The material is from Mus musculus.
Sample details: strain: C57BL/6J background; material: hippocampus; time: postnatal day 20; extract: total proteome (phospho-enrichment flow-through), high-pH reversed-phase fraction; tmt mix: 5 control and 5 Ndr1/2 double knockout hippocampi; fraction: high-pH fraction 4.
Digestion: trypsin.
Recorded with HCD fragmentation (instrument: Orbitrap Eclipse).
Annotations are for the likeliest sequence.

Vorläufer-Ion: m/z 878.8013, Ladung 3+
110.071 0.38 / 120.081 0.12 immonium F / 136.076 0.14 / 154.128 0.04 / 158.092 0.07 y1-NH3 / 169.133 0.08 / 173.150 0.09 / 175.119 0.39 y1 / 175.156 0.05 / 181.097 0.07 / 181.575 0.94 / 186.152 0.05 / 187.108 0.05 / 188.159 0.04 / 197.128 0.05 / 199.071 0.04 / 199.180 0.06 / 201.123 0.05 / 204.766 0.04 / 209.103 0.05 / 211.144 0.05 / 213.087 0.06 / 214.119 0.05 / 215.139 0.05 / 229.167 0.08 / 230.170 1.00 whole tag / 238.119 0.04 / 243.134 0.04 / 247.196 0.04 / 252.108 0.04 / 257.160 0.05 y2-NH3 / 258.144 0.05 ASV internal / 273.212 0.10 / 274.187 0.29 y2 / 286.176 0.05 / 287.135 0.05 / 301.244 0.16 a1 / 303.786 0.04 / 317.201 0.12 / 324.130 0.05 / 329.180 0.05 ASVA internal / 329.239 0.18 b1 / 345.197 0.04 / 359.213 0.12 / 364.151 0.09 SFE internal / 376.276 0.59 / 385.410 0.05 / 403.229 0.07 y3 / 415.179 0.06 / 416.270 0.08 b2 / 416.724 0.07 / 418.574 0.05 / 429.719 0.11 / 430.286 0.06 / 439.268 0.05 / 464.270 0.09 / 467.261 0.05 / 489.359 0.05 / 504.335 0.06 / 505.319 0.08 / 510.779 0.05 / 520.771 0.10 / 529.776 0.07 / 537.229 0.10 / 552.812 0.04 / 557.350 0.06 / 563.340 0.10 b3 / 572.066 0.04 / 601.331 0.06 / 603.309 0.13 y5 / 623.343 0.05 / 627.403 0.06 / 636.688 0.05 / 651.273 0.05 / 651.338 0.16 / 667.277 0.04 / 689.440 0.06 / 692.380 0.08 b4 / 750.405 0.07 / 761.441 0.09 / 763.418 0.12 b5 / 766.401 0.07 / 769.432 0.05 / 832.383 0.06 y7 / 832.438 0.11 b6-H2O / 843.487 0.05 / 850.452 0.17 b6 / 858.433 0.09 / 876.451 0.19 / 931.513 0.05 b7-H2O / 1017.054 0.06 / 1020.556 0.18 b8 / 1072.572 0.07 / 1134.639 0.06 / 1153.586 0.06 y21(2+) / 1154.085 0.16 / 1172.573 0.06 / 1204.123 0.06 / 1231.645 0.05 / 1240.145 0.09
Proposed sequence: [TMT6plex]-VSFEASVALLEASLRNDAEEVR
Probability correct: 99%
Alternative assignments: -
Elemental formula: C111[13C]4H189N30[15N]O39
Monoisotopic mass: 2633.3863 Da
Explained intensity: 35%
Bonds covered: 12 of 21
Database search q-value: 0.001
Source protein: Protein phosphatase 1 regulatory inhibitor subunit 16B (Ppp1r16b, Q8VHQ3)
Residues: 64-85
Taxon: Mus musculus
Residues whose order the peaks leave open: V7-A8, L9-R15, N16-D17, A18-E19